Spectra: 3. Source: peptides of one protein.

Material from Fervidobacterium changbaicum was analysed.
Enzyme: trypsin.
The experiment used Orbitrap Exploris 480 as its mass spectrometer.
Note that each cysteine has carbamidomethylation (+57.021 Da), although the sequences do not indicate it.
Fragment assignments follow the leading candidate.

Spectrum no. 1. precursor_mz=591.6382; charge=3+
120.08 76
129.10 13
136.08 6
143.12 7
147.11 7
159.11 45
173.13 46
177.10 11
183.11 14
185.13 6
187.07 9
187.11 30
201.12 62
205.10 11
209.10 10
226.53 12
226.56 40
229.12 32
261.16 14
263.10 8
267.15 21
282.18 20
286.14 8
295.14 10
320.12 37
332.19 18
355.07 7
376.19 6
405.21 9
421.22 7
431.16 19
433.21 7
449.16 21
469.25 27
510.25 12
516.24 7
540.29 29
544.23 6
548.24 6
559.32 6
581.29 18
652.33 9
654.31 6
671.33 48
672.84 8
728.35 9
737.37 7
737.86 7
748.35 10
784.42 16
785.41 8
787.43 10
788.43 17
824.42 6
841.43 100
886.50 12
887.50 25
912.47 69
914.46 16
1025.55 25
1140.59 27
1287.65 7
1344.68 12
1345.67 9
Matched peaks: immonium F (120.08), y1-H2O (129.10), y1 (147.11), internal SV-CO (159.11), a2 (173.13), internal GF-CO (177.10), b2-H2O (183.11), internal LA (185.13), internal EG (187.07), internal SV (187.11), b2 (201.12), internal GF (205.10), internal AH (209.10), internal VE (229.12), y2 (261.16), internal FD (263.10), b3-H2O (282.18), internal VEG (286.14), internal GFD (320.12), y3 (332.19), internal FDL (376.19), y8^2 (421.22), internal VEGF (433.21), internal EGFD (449.16), y4 (469.25), y5 (540.29), y6-NH3 (654.31), y6 (671.33), y13^2 (672.84), y14-H2O^2 (728.35), y14^2 (737.37), b7 (748.35), y7 (784.42), y8-NH3 (824.42), y8 (841.43), y9 (912.47), b9-H2O (914.46), y10 (1025.55), y11 (1140.59), y12 (1287.65), y13 (1344.68)
Potential peptides: {"ISVEGFDLAGIMAHANK": 0.99}

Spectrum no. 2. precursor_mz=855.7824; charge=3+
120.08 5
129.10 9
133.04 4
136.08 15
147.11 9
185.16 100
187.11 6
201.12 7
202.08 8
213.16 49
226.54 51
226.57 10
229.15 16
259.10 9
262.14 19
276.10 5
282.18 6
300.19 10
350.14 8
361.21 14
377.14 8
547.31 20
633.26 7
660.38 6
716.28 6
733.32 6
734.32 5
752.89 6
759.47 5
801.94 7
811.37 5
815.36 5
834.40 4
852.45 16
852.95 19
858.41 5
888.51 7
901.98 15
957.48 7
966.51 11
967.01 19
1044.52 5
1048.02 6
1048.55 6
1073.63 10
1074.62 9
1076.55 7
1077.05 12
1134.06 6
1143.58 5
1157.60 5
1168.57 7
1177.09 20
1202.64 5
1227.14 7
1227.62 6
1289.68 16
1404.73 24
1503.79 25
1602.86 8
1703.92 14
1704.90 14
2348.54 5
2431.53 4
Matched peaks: y1-H2O (129.10), immonium Y (136.08), y1 (147.11), a2 (185.16), internal VS (187.11), internal VT (201.12), internal SN (202.08), b2 (213.16), internal SNG (259.10), y2 (262.14), b3-H2O (282.18), b3 (300.19), internal GYE (350.14), y3 (361.21), y5 (547.31), y6 (660.38), y7 (759.47), y15^2 (801.94), y16^2 (852.45), y16^2 iso1 (852.95), y8 (888.51), y17^2 (901.98), y18^2 (966.51), y18^2 iso1 (967.01), b10-H2O (1044.52), y10 (1073.63), y20^2 (1076.55), y20^2 iso1 (1077.05), b11-H2O (1143.58), y22-NH3^2 (1168.57), y22^2 (1177.09), y12 (1289.68), y13 (1404.73), y14 (1503.79), y15 (1602.86), y16 (1703.92)
Potential peptides: {"IVSNGYEVTVVDSEGKEVISVVDK": 0.99}

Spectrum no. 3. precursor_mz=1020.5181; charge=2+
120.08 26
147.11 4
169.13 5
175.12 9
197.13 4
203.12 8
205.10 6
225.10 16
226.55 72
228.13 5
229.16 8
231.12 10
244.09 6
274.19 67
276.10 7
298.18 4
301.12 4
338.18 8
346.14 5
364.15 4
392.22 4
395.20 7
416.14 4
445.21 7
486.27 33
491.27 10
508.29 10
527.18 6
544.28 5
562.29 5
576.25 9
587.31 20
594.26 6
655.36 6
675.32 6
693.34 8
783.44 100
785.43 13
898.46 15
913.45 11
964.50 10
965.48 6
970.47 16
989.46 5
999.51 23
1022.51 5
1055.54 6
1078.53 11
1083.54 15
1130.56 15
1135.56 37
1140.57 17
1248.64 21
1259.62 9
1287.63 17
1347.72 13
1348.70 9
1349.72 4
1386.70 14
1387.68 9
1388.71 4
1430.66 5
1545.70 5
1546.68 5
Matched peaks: immonium F (120.08), y1 (147.11), a2 (203.12), internal IGG (228.13), b2 (231.12), internal FDT-H2O (346.14), internal FDT (364.15), y4 (491.27), b5-H2O (576.25), b5 (594.26), b6-H2O (675.32), b6 (693.34), y9 (964.50), y11 (1078.53), y12 (1135.56), y13 (1248.64), b14 (1287.63), y14 (1347.72)
Potential peptides: {"MVFDTVVIGGGPGGYVCAIK": 0.99}

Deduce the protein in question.
Dihydrolipoyl dehydrogenase (lpdA, A0ABX5QR84).

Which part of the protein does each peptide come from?
MVFDTVVIGGGPGGYVCAIK (1-20), ISVEGFDLAGIMAHANK (72-88), IVSNGYEVTVVDSEGKEVISVVDK (237-260).

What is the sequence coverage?
61 of 455 residues, which is 13%.